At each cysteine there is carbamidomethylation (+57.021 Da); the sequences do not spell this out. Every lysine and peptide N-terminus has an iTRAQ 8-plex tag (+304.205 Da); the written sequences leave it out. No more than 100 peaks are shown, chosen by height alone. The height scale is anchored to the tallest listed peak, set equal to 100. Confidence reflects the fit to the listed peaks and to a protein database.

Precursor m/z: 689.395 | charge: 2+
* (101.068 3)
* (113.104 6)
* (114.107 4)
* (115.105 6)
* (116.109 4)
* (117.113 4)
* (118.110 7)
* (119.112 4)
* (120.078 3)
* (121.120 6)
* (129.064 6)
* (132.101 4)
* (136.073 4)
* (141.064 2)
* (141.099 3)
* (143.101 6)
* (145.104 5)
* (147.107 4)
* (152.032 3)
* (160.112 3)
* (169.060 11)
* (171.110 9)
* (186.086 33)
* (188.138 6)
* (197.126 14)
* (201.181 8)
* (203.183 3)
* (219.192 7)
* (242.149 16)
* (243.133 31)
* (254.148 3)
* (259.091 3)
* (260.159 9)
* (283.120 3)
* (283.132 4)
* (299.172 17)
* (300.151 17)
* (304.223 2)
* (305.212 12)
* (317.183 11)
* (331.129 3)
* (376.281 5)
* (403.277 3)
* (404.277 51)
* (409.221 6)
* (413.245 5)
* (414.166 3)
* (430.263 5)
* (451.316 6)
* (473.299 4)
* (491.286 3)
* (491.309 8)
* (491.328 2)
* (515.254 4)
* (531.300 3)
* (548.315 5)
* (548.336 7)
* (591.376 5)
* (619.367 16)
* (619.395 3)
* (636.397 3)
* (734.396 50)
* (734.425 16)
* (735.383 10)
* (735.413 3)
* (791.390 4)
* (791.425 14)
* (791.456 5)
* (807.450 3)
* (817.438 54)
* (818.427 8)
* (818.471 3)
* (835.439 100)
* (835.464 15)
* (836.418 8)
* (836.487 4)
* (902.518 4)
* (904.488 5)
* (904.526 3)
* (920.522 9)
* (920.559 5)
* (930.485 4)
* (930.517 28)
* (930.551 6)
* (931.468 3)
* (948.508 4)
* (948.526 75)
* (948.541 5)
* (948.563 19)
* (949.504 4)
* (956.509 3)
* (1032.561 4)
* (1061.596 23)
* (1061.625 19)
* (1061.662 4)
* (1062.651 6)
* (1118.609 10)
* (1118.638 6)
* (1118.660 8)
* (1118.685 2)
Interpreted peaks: 132.101 -> y1; 260.159 -> y2; 317.183 -> y3; 430.263 -> y4; 404.277 -> b1; 491.309 -> b2; 548.336 -> b3; 619.367 -> b4; 734.396 -> b5; 835.439 -> b6; 948.526 -> b7; 1061.625 -> b8; 1118.638 -> b9; 242.149 -> y2-H2O; 243.133 -> y2-NH3; 299.172 -> y3-H2O; 300.151 -> y3-NH3; 413.245 -> y4-NH3; 956.509 -> y10-H2O; 473.299 -> b2-H2O; 817.438 -> b6-H2O; 930.517 -> b7-H2O; 376.281 -> a1; 591.376 -> a4; 807.450 -> a6; 129.064 -> internal GA; 171.110 -> internal LG; 186.086 -> internal GQ; 305.212 -> intact tag; 113.104 -> tag reporter; 114.107 -> tag reporter; 115.105 -> tag reporter; 116.109 -> tag reporter; 117.113 -> tag reporter; 118.110 -> tag reporter; 119.112 -> tag reporter; 121.120 -> tag reporter
Peptide call: VSGADTILGQI - 0.99
Molecular formula: C53[13C]7H104N15[15N]O20
Calculated monoisotopic mass: 1376.7818 Da
Intensity explained: 64%
Bond coverage: 10 of 10
Measured neutral mass: 1376.775 Da
Order taken from the database: none

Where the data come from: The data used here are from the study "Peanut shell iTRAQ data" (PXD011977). Origin (species): Arachis hypogaea. Experimental condition: run type: fraction series; material: shell; extract: high-pH reversed-phase peptide fraction; itraq channels: mixed treatment conditions. Cleavage enzyme: trypsin. Acquired on TripleTOF 5600.